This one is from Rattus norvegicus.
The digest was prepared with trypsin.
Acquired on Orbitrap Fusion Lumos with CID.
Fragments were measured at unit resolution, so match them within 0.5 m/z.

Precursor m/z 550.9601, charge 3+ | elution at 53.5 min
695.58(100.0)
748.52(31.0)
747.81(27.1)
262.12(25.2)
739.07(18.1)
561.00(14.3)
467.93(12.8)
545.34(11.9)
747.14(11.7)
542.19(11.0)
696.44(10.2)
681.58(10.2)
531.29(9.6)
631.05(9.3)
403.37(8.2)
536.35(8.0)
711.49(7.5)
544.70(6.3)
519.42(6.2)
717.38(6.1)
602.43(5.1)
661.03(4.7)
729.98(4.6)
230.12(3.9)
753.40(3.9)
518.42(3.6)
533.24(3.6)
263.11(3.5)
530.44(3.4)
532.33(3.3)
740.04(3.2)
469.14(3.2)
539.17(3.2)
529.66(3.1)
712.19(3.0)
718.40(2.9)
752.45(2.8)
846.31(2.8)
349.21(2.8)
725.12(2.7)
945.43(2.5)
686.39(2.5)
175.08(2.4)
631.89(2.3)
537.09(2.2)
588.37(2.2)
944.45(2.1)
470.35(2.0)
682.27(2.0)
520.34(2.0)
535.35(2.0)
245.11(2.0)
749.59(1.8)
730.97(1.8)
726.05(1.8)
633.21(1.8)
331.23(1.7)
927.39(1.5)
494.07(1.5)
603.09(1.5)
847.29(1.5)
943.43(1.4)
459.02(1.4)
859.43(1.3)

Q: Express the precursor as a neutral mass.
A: It comes to 1649.858 Da, via (m/z − 1.00728) × 3.

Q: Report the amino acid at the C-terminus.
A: The residue is arginine (R).

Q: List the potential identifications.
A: [TMT6plex]-TAEGEEK[TMT6plex]GESR
Match confidence: 0.99
Alternative assignments: none in contention

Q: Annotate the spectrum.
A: 695.58 -> b9++ | 262.12 -> y2 | 739.07 -> b10++ | 561.00 -> y8++ | 467.93 -> y6++ | 545.34 -> prec-H2O+++ | 531.29 -> b3 | 631.05 -> b8++ | 403.37 -> y5++ | 717.38 -> b5 | 602.43 -> b7++ | 661.03 -> y10++ | 718.40 -> b5 M+1 | 846.31 -> b6 | 175.08 -> y1 | 588.37 -> b4 | 847.29 -> b6 M+1

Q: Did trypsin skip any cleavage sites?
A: Yes: after K7 (1 in all).

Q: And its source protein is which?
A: Non-muscle caldesmon (Cald1, Q62736), residues 140 to 150.